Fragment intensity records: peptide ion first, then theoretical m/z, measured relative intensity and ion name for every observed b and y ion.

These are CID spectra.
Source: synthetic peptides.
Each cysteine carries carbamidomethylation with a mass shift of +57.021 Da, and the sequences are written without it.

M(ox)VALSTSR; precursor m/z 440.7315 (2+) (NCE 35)
1) 247.11   32 "b2"
2) 262.15   3 "y2"
3) 318.15   38 "b3"
4) 363.20   10 "y3"
5) 367.21   3 "y7++"
6) 431.23   30 "b4"
7) 450.23   38 "y4"
8) 518.26   3 "b5"
9) 563.31   52 "y5"
10) 634.35   100 "y6"
11) 733.42   3 "y7"

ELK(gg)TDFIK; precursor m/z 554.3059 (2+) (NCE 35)
1) 243.13   10 "b2"
2) 260.20   14 "y2"
3) 407.27   32 "y3"
4) 424.71   5 "b6++"
5) 433.24   74 "y6++"
6) 481.25   2 "b7++"
7) 485.27   31 "b3"
8) 489.78   18 "y7++"
9) 522.29   33 "y4"
10) 586.32   2 "b4"
11) 623.34   100 "y5"
12) 701.35   12 "b5"
13) 848.41   11 "b6"
14) 865.48   36 "y6"
15) 961.50   15 "b7"
16) 978.56   1 "y7"

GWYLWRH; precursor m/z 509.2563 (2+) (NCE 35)
1) 156.08   14 "y1"
2) 244.11   57 "b2"
3) 312.18   20 "y2"
4) 387.71   65 "y5++"
5) 407.17   53 "b3"
6) 431.72   8 "b6++"
7) 480.75   22 "y6++"
8) 498.26   95 "y3"
9) 520.26   8 "b4"
10) 611.34   88 "y4"
11) 706.33   18 "b5"
12) 774.40   100 "y5"
13) 862.44   73 "b6"

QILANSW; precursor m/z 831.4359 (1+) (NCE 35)
1) 242.15   3 "b2"
2) 292.13   3 "y2"
3) 355.23   5 "b3"
4) 406.17   6 "y3"
5) 426.27   13 "b4"
6) 477.21   9 "y4"
7) 540.31   19 "b5"
8) 590.29   27 "y5"
9) 627.35   100 "b6"
10) 703.38   3 "y6"

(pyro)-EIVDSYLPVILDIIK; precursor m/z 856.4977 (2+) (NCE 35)
1) 324.19   1 "b3"
2) 373.28   1 "y3"
3) 439.22   4 "b4"
4) 488.31   6 "y4"
5) 526.25   6 "b5"
6) 601.39   9 "y5"
7) 689.31   22 "b6"
8) 694.91   1 "y12++"
9) 714.48   9 "y6"
10) 744.44   5 "y13++"
11) 800.98   6 "y14++"
12) 802.40   45 "b7"
13) 813.54   3 "y7"
14) 910.60   100 "y8"
15) 998.52   3 "b9"
16) 1023.68   37 "y9"
17) 1111.60   6 "b10"
18) 1186.74   8 "y10"
19) 1224.69   5 "b11"
20) 1273.78   2 "y11"
21) 1452.80   1 "b13"
22) 1565.88   3 "b14"

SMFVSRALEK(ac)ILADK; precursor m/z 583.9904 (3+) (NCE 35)
1) 219.08   7 "b2"
2) 262.14   3 "y2"
3) 333.18   8 "y3"
4) 365.23   1 "y6++"
5) 366.15   5 "b3"
6) 429.75   2 "y7++"
7) 446.26   8 "y4"
8) 465.22   3 "b4"
9) 486.29   1 "y8++"
10) 511.26   9 "b9++"
11) 552.25   1 "b5"
12) 559.34   5 "y5"
13) 596.31   9 "b10++"
14) 599.86   2 "y10++"
15) 643.38   13 "y11++"
16) 652.86   9 "b11++"
17) 692.91   15 "y12++"
18) 708.35   1 "b6"
19) 709.40   14 "b12++"
20) 729.45   2 "y6"
21) 744.92   9 "b13++"
22) 766.45   100 "y13++"
23) 779.39   1 "b7"
24) 802.43   2 "b14++"
25) 858.49   4 "y7"

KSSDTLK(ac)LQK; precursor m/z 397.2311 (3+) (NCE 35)
1) 147.11   16 "y1"
2) 194.63   4 "y3++"
3) 216.13   1 "b2"
4) 260.12   6 "b5++"
5) 275.17   12 "y2"
6) 279.68   16 "y4++"
7) 303.17   2 "b3"
8) 316.67   16 "b6++"
9) 336.23   7 "y5++"
10) 386.75   7 "y6++"
11) 388.26   100 "y3"
12) 401.72   3 "b7++"
13) 418.19   4 "b4"
14) 444.26   6 "y7++"
15) 458.26   13 "b8++"
16) 519.24   26 "b5"
17) 522.29   33 "b9++"
18) 531.30   7 "y9++"
19) 558.36   46 "y4"
20) 632.33   9 "b6"
21) 671.45   3 "y5"
22) 802.43   4 "b7"
23) 915.51   1 "b8"

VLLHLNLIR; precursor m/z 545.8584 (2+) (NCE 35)
1) 175.12   4 "y1"
2) 213.16   13 "b2"
3) 288.20   4 "y2"
4) 326.24   2 "b3"
5) 383.24   65 "y6++"
6) 401.29   5 "y3"
7) 439.78   100 "y7++"
8) 463.30   17 "b4"
9) 496.32   29 "y8++"
10) 515.33   37 "y4"
11) 576.39   14 "b5"
12) 628.41   71 "y5"
13) 690.43   3 "b6"
14) 765.47   57 "y6"
15) 803.51   6 "b7"
16) 878.56   34 "y7"
17) 916.60   8 "b8"
18) 991.64   1 "y8"

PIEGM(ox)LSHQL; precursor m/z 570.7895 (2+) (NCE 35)
1) 211.14   18 "b2"
2) 260.16   7 "y2"
3) 340.19   15 "b3"
4) 397.21   14 "b4"
5) 441.21   4 "b8++"
6) 465.72   4 "y8++"
7) 484.25   14 "y4"
8) 505.24   100 "b9++"
9) 522.26   6 "y9++"
10) 544.24   6 "b5"
11) 597.34   9 "y5"
12) 657.33   11 "b6"
13) 744.36   12 "b7"
14) 801.39   30 "y7"
15) 881.42   24 "b8"
16) 930.43   73 "y8"
17) 1043.52   4 "y9"

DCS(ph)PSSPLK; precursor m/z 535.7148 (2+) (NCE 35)
1) 260.20   4 "y2"
2) 276.06   52 "b2"
3) 357.25   53 "y3"
4) 398.19   1 "y7++"
5) 443.06   25 "b3"
6) 444.28   26 "y4"
7) 478.20   100 "y8++"
8) 627.15   2 "b5"
9) 628.37   67 "y6"
10) 714.18   3 "b6"
11) 795.36   63 "y7"
12) 924.32   12 "b8"

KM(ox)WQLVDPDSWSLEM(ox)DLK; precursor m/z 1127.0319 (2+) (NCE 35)
1) 462.22   2 "b3"
2) 522.26   3 "y4"
3) 651.30   3 "y5"
4) 703.36   4 "b5"
5) 764.39   2 "y6"
6) 802.43   16 "b6"
7) 851.42   6 "y7"
8) 866.41   1 "b14++"
9) 917.45   71 "b7"
10) 989.47   4 "y16++"
11) 997.44   7 "b16++"
12) 1014.51   3 "b8"
13) 1037.50   5 "y8"
14) 1053.98   10 "b17++"
15) 1062.98   36 "y17++"
16) 1216.57   2 "b10"
17) 1239.56   2 "y10"
18) 1336.61   100 "y11"
19) 1402.65   5 "b11"
20) 1451.64   28 "y12"
21) 1489.68   1 "b12"
22) 1550.70   9 "y13"
23) 1602.76   3 "b13"
24) 1663.79   5 "y14"
25) 1731.80   3 "b14"
26) 1791.85   1 "y15"
27) 1977.93   3 "y16"
28) 1993.87   6 "b16"

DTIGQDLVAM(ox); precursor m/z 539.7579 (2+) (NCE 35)
1) 166.05   32 "y1"
2) 217.08   14 "b2"
3) 237.09   87 "y2"
4) 330.17   18 "b3"
5) 336.16   39 "y3"
6) 387.19   5 "b4"
7) 449.24   22 "y4"
8) 515.25   47 "b5"
9) 564.27   54 "y5"
10) 630.27   16 "b6"
11) 692.33   4 "y6"
12) 743.36   37 "b7"
13) 749.35   29 "y7"
14) 842.43   100 "b8"
15) 862.43   9 "y8"
16) 913.46   56 "b9"

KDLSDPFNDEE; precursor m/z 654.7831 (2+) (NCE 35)
1) 244.13   1 "b2"
2) 277.10   6 "y2"
3) 328.67   7 "b6++"
4) 357.21   6 "b3"
5) 392.13   6 "y3"
6) 402.20   1 "b7++"
7) 444.25   11 "b4"
8) 459.22   4 "b8++"
9) 506.17   11 "y4"
10) 516.74   9 "b9++"
11) 559.27   100 "b5"
12) 581.26   43 "b10++"
13) 750.29   91 "y6"
14) 803.39   24 "b7"
15) 865.32   14 "y7"
16) 917.44   26 "b8"
17) 952.35   10 "y8"
18) 1032.46   17 "b9"
19) 1065.44   4 "y9"
20) 1161.51   29 "b10"
21) 1180.46   27 "y10"

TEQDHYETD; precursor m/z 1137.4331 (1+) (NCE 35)
1) 611.24   23 "b5"
2) 664.26   17 "y5"
3) 774.31   81 "b6"
4) 779.28   6 "y6"
5) 903.35   100 "b7"
6) 907.34   9 "y7"
7) 1004.40   64 "b8"